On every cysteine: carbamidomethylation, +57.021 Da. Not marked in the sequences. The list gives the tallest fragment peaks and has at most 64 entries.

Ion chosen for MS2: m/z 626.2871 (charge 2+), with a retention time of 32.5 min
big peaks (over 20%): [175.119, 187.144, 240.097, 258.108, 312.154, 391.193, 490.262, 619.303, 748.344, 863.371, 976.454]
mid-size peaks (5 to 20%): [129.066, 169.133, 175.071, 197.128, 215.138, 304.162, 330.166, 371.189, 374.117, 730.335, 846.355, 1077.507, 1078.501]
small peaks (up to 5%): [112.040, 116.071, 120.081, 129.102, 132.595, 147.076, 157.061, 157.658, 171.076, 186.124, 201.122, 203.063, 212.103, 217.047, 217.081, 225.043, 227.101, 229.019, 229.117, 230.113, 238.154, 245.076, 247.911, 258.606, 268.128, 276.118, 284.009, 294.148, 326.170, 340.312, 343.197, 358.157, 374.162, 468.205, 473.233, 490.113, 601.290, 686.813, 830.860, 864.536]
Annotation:
  175.12 y1
  304.16 y2
  391.19 y3
  490.26 y4
  619.30 y5
  748.34 y6
  863.37 y7
  976.45 y8
  1077.51 y9
  175.07 b2
  276.12 b3
  374.16 y3-NH3
  473.23 y4-NH3
  601.29 y5-H2O
  730.34 y6-H2O
  846.36 y7-NH3
  157.06 b2-H2O
  258.11 b3-H2O
  371.19 b4-H2O
  147.08 a2
  187.14 internal-TL-CO
  197.13 internal-TL-H2O
  201.12 internal-LD-CO
  215.14 internal-TL
  217.08 internal-SE
  229.12 internal-LD
  245.08 internal-DE
  312.15 internal-TLD-H2O
  330.17 internal-TLD
  358.16 internal-LDE
  374.12 internal-DEE
  1078.50 y9 iso1
Suggested sequence: SSTLDEEVSER
Assignment confidence: confident
Modified residues: none
Formula: C49H82N14O24
Calculated monoisotopic mass: 1250.5626 Da
Precursor error: -2.4 ppm
Protein match: Protein FAM135B (FAM135B, Q49AJ0)
Location: 1081-1091
Protein's organism: Homo sapiens
Residues whose order the peaks leave open: none

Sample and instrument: Derived from Homo sapiens. The fragmentation method was HCD.